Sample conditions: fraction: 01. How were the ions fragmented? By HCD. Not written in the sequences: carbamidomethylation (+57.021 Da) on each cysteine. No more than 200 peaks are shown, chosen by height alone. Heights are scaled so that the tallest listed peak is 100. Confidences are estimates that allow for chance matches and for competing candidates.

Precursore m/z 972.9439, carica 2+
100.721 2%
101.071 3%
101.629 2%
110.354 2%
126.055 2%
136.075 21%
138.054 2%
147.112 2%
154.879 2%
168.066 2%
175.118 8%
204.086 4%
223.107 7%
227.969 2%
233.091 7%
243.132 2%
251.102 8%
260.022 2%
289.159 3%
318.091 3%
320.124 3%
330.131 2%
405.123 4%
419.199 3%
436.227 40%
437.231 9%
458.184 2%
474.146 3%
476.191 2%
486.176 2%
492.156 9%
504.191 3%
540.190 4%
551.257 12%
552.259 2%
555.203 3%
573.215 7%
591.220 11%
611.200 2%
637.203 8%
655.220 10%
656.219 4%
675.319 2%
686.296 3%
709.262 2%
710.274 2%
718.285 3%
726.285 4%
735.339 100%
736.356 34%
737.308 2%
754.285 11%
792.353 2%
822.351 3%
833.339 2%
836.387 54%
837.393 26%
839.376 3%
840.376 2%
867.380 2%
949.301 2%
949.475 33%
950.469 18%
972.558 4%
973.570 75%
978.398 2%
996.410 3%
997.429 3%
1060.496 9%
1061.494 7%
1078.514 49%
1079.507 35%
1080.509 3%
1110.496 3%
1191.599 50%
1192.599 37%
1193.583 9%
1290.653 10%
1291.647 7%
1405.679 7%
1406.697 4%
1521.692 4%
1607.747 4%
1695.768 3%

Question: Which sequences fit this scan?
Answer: YSSSDDVIELTPSN(deam)FNR (0.99)

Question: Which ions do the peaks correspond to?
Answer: {"136.075": "immonium Y", "175.118": "y1+", "223.107": "a2+", "233.091": "b2-H2O+", "243.132": "internal-IE", "251.102": "b2+", "289.159": "y2+", "318.091": "internal-SDD", "320.124": "b3-H2O+", "330.131": "internal-DDV", "405.123": "internal-SSDD", "419.199": "y3-NH3+", "436.227": "y3+", "437.231": "y3+ isotope", "540.190": "b5+", "551.257": "y4+", "552.259": "y4+ isotope", "637.203": "b6-H2O+", "655.220": "b6+", "656.219": "b6+ isotope", "735.339": "y6+", "754.285": "b7+", "836.387": "y7+", "837.393": "y7+ isotope", "839.376": "y15-NH3++", "867.380": "b8+", "949.475": "y8+", "978.398": "b9-H2O+", "996.410": "b9+", "1060.496": "y9-H2O+", "1061.494": "y9-H2O+ isotope", "1078.514": "y9+", "1191.599": "y10+", "1192.599": "y10+ isotope", "1290.653": "y11+", "1291.647": "y11+ isotope", "1405.679": "y12+", "1607.747": "y14+"}